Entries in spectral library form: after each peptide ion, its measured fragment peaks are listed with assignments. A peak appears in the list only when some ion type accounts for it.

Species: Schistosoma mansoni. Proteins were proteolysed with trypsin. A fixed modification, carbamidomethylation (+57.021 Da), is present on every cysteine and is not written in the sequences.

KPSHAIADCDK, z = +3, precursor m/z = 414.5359
86.097; I=53 = L/I immonium
110.072; I=100 = H immonium
129.102; I=66 = y1-H2O+
130.087; I=14 = y1-NH3+
133.042; I=5 = C(cam) immonium
147.113; I=28 = y1+
209.103; I=9 = int HA
225.099; I=10 = int SH
262.140; I=10 = y2+
393.187; I=13 = int PSHA
422.170; I=40 = y3+
433.217; I=7 = b4-NH3+
450.246; I=18 = b4+
521.283; I=21 = b5+
537.197; I=24 = y4+
608.232; I=84 = y5+
721.319; I=29 = y6+
792.355; I=34 = y7+
Confidence: very high